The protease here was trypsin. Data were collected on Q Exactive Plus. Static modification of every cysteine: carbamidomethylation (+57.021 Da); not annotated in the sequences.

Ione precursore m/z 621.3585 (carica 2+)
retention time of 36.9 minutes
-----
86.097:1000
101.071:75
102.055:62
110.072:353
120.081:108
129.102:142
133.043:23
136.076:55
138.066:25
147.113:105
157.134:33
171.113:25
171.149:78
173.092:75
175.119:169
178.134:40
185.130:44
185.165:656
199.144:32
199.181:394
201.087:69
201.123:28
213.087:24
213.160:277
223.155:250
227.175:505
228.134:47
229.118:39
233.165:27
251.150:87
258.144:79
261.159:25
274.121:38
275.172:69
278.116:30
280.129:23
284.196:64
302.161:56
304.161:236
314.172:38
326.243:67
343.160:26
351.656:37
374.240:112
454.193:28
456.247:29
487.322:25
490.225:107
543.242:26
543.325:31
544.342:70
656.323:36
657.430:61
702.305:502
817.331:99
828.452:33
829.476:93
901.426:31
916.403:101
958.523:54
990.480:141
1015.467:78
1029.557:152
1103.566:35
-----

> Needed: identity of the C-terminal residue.
K, that is, lysine.

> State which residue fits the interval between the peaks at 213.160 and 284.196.
The difference is 71.036, which corresponds to alanine (A), residue mass 71.037.

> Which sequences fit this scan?
* VIAEGDLGIVQK, 0.99

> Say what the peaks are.
86.097 (L/I immonium), 101.071 (Q immonium), 102.055 (E immonium), 129.102 (y1-18), 147.113 (y1), 185.165 (a2), 213.160 (b2), 258.144 (y2-17), 275.172 (y2), 284.196 (b3), 314.172 (int. IAE), 343.160 (int. GDLG), 374.240 (y3), 487.322 (y4), 544.342 (y5), 657.430 (y6), 829.476 (y8), 958.523 (y9), 1029.557 (y10)

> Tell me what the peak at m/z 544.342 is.
m/z 544.342 is due to y5, that is, the last 5 residues (GIVQK), charge 1+.

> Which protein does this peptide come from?
3'(2'),5'-bisphosphate nucleotidase 1 (BPNT1, A0A8C0P8L9), residues 85 to 96.